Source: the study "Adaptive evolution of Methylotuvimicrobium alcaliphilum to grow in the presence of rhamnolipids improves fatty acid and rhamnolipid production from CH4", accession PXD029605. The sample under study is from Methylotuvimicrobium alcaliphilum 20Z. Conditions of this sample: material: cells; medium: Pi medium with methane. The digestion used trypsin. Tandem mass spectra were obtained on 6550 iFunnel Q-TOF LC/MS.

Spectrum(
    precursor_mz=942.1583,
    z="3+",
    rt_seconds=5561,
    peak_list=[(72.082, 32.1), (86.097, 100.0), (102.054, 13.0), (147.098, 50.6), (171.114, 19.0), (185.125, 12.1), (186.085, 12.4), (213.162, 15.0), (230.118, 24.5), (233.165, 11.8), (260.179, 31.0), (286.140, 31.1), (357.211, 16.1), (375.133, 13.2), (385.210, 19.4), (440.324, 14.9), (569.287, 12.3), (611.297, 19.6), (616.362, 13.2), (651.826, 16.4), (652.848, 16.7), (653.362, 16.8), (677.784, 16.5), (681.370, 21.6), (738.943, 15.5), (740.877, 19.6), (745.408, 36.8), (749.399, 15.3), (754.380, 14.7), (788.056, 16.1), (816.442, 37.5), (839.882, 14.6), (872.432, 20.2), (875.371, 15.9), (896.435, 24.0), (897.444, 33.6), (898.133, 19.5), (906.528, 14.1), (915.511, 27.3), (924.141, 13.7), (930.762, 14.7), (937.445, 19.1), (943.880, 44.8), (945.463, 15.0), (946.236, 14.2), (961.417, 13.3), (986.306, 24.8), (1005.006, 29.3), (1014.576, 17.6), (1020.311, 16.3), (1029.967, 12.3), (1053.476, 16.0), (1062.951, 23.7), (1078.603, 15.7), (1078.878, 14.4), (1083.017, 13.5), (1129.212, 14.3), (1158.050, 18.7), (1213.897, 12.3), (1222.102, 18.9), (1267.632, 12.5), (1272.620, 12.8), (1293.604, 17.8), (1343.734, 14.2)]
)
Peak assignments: 745.408 -> y7 | 816.442 -> y8 | 1014.576 -> y10 | 653.362 -> y12++ | 1005.006 -> b19++ | 897.444 -> b17-NH3++ | 72.082 -> immonium V | 86.097 -> immonium L/I | 102.054 -> immonium E
Call: TITDASIAYLEAGNVKYTPAAGLSELR
Reliability: 0.55
Other candidates: APMAWQPVAANTELESLVVAEVEAGIK isolated at M+1 (0.15)
The fragments do not clearly separate these candidates.
Neutral mass: 2823.453 Da